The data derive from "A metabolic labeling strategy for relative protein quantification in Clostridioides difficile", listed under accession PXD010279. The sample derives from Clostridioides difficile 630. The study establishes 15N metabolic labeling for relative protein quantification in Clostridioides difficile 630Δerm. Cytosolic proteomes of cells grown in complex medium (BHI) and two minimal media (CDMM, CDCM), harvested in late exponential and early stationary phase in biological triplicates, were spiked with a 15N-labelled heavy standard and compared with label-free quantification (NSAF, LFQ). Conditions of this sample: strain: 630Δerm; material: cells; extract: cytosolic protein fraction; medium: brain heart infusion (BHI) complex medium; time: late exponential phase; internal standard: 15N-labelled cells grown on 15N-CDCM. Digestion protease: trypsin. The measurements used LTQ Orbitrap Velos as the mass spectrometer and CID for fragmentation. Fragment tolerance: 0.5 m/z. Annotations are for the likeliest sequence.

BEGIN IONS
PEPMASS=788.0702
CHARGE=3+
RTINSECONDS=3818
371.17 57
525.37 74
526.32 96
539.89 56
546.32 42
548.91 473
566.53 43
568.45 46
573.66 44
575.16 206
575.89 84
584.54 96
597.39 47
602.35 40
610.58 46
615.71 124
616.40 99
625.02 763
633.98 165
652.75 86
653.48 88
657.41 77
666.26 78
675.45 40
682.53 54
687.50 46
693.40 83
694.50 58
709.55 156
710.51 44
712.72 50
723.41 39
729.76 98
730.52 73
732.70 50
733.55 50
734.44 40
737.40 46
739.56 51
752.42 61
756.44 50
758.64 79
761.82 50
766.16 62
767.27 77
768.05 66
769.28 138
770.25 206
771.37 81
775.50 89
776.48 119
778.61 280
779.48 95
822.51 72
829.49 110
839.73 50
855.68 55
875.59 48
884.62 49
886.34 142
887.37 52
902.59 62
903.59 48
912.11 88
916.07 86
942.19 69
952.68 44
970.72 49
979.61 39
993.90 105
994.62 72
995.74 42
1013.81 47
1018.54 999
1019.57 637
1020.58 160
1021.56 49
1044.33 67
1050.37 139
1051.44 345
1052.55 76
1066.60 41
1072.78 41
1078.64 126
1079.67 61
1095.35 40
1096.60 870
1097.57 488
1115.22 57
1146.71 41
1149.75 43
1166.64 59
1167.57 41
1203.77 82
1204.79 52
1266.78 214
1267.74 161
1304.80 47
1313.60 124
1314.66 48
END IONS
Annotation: 666.26 -> y6, 829.49 -> y7, 886.34 -> y8, 1096.60 -> y10, 548.91 -> y10 2+, 1066.60 -> b10, 584.54 -> b11 2+, 1266.78 -> b12, 633.98 -> b12 2+, 682.53 -> b13 2+, 884.62 -> b17 2+, 942.19 -> b18 2+, 1078.64 -> y10-H2O, 625.02 -> b12-H2O 2+, 887.37 -> y8 isotope, 1097.57 -> y10 isotope, 1267.74 -> b12 isotope
Sequences that fit:
1) YTTTGKETIATVPIGYADGFTR	99%
Modifications: none
Molecular formula: C106H164N26O35
Monoisotopic mass: 2361.1852 Da
Bonds covered: 9 of 21
Protein: Alanine racemase (alr2, Q180W0)
Residues: 272-293
Taxon: Clostridioides difficile
Precursor neutral mass: 2361.189 Da
Order not shown by the fragments: Y1-A10, G19-R22